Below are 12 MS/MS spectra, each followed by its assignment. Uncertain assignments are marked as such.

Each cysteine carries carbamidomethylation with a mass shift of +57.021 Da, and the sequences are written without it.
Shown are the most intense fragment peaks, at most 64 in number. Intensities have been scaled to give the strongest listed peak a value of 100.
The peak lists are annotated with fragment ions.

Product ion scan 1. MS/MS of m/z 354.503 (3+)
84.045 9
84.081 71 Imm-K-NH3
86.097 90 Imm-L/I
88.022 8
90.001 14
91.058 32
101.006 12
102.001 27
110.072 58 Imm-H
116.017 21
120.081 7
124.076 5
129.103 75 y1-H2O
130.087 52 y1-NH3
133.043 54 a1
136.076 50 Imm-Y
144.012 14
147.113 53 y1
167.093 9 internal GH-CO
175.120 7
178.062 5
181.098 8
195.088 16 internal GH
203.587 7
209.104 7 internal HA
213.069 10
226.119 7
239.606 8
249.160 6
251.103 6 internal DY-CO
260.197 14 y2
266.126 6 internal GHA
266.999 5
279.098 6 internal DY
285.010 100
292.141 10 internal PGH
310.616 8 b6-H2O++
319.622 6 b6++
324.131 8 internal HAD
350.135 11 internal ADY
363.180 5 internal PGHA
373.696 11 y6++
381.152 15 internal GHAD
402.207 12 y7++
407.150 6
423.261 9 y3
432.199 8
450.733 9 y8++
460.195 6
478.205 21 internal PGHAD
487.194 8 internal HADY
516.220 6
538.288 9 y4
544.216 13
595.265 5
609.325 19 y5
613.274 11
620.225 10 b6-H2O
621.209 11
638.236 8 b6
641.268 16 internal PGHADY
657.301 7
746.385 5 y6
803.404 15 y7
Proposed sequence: CPGHADYIK isolated at M+1
Conf.: secure, 99%
Modified residues: only the fixed ones
Bonds covered: 8 of 8

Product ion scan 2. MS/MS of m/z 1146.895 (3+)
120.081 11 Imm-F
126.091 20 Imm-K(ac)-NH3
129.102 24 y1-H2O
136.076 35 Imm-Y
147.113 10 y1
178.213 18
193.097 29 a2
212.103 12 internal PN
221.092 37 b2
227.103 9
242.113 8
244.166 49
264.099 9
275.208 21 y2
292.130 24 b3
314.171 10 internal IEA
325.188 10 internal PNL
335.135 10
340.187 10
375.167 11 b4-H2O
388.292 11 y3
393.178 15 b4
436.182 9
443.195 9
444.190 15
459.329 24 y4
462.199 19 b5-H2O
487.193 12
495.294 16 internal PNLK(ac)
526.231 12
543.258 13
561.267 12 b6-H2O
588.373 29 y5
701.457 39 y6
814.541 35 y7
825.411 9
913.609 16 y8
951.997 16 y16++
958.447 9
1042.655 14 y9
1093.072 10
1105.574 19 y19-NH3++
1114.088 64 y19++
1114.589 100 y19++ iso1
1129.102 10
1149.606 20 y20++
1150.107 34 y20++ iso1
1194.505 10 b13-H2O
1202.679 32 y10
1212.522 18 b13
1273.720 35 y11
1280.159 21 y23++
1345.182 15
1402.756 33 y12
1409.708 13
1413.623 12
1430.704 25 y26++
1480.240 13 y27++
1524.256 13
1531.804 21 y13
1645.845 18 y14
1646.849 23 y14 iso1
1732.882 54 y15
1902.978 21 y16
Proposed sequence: GYATSVGDEGGFAPNLK(ac)SNEEACEVIIEAIKK
Conf.: secure, 99%
Modified residues: acetylation on K17
Bonds covered: 24 of 31

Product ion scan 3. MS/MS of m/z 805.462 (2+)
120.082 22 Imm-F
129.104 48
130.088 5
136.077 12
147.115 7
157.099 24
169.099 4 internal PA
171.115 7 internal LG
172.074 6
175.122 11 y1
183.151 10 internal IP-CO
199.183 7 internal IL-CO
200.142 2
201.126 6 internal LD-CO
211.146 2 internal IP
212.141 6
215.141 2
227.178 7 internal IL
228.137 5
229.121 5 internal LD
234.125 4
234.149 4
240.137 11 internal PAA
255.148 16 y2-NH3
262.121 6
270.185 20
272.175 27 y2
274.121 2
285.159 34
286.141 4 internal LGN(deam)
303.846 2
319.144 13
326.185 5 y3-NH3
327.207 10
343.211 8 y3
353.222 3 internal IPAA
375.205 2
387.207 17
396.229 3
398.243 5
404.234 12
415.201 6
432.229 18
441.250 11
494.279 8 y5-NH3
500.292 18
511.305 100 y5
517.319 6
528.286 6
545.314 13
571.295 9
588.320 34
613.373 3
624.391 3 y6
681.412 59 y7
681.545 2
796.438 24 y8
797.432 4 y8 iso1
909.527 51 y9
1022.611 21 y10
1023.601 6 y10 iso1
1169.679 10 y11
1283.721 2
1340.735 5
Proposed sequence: (ac)-ILGN(deam)FILDGIPAAPR
Conf.: favoured, 70%
Competing matches: (ac)-ILGNFILDGIPAAPR isolated at M+1 (outside chance, 20%)
A deamidated peptide is hard to tell from a heavier isotope of the unmodified one.

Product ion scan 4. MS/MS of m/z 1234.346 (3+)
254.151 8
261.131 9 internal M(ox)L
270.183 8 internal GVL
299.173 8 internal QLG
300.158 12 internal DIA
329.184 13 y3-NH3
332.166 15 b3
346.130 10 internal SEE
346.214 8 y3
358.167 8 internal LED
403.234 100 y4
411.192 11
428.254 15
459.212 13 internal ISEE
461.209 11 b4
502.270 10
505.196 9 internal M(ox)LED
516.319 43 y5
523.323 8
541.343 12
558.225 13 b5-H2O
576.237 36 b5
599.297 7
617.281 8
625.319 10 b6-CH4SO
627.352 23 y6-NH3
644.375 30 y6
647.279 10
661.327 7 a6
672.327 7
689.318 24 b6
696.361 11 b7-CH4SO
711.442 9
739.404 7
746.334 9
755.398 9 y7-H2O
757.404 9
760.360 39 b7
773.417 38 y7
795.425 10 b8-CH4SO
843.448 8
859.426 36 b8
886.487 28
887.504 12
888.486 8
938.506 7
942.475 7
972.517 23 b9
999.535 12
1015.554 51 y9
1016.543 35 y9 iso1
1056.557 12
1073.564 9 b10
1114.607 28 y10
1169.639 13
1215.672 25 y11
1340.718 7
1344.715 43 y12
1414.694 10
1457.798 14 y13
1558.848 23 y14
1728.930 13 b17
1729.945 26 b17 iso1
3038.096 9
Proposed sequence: AM(ox)LEDIAVLTGGVLISEELGLTLETVEIEQLGQAK isolated at M+2
Conf.: secure, 99%
Modified residues: oxidation on M2
Bonds covered: 20 of 34

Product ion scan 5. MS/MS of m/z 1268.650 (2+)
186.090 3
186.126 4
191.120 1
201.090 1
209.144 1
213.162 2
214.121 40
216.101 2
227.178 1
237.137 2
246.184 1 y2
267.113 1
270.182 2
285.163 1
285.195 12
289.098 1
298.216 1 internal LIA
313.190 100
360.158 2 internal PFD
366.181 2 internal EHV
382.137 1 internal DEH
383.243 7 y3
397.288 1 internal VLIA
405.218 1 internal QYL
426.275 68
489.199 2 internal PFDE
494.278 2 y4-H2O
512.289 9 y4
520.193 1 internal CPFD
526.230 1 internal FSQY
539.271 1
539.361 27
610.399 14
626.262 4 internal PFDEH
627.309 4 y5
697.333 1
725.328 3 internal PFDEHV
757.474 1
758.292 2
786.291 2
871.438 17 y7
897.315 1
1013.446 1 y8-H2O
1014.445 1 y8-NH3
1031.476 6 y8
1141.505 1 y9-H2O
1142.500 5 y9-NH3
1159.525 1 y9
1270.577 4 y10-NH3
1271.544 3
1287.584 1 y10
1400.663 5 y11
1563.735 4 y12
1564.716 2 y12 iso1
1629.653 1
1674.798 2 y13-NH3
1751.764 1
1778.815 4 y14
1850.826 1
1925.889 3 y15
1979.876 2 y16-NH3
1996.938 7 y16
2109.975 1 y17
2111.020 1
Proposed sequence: (ac)-GLVLIAFSQYLQQCPFDEHVK isolated at M+2
Conf.: secure, 99%
Modified residues: acetylation on the N-terminus
Bonds covered: 14 of 20

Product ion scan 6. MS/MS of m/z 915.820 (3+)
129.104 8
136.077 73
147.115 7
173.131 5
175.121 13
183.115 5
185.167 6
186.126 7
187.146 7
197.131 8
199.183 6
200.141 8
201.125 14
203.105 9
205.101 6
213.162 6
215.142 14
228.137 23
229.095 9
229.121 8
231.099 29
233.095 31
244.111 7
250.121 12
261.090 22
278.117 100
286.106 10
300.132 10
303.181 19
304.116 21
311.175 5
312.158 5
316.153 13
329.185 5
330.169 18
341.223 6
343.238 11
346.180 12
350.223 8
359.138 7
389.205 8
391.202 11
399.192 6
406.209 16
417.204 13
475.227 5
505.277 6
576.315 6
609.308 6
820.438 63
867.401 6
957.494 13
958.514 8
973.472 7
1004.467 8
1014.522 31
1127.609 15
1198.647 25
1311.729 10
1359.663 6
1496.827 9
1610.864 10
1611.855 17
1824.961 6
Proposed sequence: not identified

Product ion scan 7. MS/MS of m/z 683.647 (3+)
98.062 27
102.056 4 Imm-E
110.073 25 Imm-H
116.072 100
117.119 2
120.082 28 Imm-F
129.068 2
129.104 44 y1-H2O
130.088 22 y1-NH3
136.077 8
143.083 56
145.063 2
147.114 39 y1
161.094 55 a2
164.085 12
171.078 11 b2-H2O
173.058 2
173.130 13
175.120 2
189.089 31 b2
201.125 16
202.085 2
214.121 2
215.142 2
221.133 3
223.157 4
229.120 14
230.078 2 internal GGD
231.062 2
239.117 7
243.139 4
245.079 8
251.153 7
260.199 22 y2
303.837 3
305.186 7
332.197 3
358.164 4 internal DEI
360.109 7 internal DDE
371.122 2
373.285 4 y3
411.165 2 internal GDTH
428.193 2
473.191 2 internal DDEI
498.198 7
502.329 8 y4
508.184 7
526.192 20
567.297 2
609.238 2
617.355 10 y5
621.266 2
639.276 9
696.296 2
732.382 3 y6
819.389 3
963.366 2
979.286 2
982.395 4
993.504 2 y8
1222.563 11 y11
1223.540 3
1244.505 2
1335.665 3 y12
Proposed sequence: STN(deam)GDTHLGGDNFDDEIIK
Conf.: favoured, 80%
Competing matches: STNGDTHLGGDNFDDEIIK isolated at M+1 (outside chance, 15%)
A deamidated peptide is hard to tell from a heavier isotope of the unmodified one.

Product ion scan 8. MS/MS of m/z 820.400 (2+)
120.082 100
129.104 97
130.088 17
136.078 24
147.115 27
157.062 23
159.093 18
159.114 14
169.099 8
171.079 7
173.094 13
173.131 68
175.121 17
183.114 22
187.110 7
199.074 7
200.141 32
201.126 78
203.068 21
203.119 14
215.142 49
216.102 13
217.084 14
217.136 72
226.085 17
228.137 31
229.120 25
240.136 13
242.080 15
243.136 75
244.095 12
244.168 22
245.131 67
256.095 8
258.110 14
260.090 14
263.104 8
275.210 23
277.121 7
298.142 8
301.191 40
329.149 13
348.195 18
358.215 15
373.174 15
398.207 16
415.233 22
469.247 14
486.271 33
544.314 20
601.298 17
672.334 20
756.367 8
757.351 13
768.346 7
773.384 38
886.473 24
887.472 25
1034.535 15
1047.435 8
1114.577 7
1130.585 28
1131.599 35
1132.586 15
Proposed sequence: not identified

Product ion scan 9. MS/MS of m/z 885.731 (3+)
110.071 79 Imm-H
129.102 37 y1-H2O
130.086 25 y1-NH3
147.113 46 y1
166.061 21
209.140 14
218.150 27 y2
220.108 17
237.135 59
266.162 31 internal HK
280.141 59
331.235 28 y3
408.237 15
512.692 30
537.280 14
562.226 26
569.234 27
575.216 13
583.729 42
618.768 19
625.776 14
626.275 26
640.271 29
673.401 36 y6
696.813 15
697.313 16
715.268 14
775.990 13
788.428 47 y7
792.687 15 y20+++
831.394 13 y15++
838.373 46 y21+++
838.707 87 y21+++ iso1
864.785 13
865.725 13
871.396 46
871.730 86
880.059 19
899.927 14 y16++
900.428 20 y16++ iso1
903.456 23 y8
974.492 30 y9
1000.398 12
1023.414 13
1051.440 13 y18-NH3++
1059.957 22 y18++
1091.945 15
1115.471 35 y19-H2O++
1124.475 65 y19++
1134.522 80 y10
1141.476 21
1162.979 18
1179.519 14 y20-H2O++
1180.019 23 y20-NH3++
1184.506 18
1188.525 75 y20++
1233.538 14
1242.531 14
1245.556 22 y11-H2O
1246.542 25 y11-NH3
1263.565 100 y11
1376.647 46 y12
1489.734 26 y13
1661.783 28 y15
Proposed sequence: (ac)-VHKECCHGDLLECADDRADLAK isolated at M+1
Conf.: secure, 99%
Modified residues: acetylation on the N-terminus
Bonds covered: 17 of 21

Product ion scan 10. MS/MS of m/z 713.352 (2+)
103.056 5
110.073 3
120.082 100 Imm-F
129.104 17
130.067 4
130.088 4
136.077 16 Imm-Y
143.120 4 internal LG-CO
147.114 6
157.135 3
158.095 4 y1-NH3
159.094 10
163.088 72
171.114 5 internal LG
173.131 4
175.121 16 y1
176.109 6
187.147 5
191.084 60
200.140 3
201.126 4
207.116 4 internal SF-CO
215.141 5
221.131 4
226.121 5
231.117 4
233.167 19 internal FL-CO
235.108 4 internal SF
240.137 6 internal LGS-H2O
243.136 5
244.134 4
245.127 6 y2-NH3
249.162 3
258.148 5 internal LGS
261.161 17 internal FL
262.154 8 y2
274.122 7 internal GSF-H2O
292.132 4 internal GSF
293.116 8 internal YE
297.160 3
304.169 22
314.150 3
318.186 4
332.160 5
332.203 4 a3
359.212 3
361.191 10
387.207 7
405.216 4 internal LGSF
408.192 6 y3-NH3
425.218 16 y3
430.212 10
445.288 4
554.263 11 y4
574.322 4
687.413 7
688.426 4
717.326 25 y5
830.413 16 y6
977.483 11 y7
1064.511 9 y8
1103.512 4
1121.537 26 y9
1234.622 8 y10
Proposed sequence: (ac)-FLGSFLYEYSR isolated at M+2
Conf.: secure, 99%
Modified residues: acetylation on the N-terminus
Bonds covered: 10 of 10

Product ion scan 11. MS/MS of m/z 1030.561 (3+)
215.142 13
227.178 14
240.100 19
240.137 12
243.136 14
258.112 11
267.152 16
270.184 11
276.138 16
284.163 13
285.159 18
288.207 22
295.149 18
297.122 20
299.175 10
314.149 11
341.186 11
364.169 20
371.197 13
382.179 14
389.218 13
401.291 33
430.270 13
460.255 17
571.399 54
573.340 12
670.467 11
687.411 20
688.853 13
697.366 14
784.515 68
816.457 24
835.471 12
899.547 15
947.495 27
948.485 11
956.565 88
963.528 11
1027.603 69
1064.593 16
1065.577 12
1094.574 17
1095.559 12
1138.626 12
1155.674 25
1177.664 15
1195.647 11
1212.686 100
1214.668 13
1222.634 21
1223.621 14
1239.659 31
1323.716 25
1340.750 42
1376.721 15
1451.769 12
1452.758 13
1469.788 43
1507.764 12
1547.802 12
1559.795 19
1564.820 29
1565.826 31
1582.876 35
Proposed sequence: no reliable match

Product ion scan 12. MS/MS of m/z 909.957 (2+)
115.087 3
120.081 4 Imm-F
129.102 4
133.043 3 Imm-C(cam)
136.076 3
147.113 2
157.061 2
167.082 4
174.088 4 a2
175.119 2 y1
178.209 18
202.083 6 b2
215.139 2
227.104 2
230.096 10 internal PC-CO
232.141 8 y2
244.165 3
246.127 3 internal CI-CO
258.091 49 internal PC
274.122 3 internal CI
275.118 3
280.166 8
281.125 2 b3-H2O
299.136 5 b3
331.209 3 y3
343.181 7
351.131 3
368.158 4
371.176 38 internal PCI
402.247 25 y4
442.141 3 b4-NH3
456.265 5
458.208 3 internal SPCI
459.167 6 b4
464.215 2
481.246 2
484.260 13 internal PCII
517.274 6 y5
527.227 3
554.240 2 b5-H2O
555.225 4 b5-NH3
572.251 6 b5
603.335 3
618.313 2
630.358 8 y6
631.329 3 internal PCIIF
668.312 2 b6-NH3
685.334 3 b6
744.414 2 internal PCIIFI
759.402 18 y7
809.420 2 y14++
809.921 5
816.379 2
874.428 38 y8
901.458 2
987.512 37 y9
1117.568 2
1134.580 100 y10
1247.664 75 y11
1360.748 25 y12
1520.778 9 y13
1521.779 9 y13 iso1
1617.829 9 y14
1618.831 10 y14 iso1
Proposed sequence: NSPCIIFIDELDAVGR
Conf.: secure, 99%
Modified residues: only the fixed ones
Bonds covered: 14 of 15

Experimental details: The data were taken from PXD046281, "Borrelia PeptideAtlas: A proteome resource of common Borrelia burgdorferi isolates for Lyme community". In terms of species, the sample is from Borreliella burgdorferi. Cultured spirochetes; membrane proteins enriched by surface biotinylation, total proteome fractionated by high pH reversed-phase chromatography; tryptic digests analysed by LC-MS/MS (Q Exactive and other instruments).